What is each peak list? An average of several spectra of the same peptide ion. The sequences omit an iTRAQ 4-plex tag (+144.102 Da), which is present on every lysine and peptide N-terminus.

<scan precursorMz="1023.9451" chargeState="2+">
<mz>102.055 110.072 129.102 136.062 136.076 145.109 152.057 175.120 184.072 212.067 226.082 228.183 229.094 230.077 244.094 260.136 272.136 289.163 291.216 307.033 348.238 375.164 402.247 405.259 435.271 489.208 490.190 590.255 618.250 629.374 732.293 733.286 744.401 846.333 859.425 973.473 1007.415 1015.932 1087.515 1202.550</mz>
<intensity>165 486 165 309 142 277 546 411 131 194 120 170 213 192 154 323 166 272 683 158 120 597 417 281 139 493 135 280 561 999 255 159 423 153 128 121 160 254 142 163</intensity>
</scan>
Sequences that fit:
1. DDNENNNNNDDNIINR 0.99
Chemical formula: C75[13C]3H123N28[15N]O36
Monoisotopic mass: 2045.8757 Da
Explained intensity: 62%
Order not fixed by the main ion series: N12-I13
Ion assignments: E immonium 102.055 | intact tag 145.109 | y1 175.120 | int NE-H2O 226.082 | int NN 229.094 | int DN 230.077 | int NE 244.094 | b1 260.136 | y2-NH3 272.136 | y2 289.163 | b2 375.164 | y3 402.247 | b3 489.208 | a4 590.255 | b4 618.250 | y5 629.374 | b5 732.293 | b5 isotope 733.286 | y6 744.401 | b6 846.333 | y7 859.425 | y8 973.473 | y9 1087.515

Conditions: Biological source: Plasmodium falciparum. MS2 fragmentation method: HCD.